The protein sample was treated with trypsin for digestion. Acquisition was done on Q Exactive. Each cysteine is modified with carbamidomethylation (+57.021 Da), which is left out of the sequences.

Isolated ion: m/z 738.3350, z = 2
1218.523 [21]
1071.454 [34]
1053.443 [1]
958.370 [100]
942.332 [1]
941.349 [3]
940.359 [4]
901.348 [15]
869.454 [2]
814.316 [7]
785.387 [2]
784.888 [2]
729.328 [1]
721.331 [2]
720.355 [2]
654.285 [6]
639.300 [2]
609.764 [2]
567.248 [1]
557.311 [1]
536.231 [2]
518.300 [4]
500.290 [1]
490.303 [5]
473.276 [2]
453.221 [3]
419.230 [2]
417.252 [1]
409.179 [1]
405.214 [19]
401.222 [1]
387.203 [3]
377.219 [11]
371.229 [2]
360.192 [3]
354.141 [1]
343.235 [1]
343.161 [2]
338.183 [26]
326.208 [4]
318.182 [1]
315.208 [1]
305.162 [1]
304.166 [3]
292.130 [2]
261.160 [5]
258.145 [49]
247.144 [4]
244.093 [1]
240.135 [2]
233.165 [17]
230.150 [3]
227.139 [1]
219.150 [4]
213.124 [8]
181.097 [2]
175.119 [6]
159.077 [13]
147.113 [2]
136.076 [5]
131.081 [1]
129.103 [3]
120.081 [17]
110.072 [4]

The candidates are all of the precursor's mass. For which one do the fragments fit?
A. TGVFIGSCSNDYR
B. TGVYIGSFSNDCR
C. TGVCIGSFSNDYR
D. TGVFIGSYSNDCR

Candidate A: TGVFIGSCSNDYR. b and y ions matched to peaks: 15 for A, 5 for B, 9 for C and 12 for D.

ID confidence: confident
Peak identities: {"imm. F": 120.081, "a2": 131.081, "imm. Y": 136.076, "b2": 159.077, "y1": 175.119, "internal-VF-CO": 219.150, "a3": 230.150, "internal-FI-CO": 233.165, "b3-H2O": 240.135, "internal-VF": 247.144, "b3": 258.145, "internal-FI": 261.160, "internal-GVF": 304.166, "internal-FIG": 318.182, "y2": 338.183, "a4": 377.219, "b4-H2O": 387.203, "b4": 405.214, "internal-GVFI": 417.252, "a5": 490.303, "b5-H2O": 500.290, "b5": 518.300, "y9++": 536.231, "b6-H2O": 557.311, "y4": 567.248, "y10++": 609.764, "y5": 654.285, "precursor-H2O++": 729.328, "y6": 814.316, "y7": 901.348, "y8-H2O": 940.359, "y8-NH3": 941.349, "y8": 958.370, "y9-H2O": 1053.443, "y9": 1071.454, "y10": 1218.523}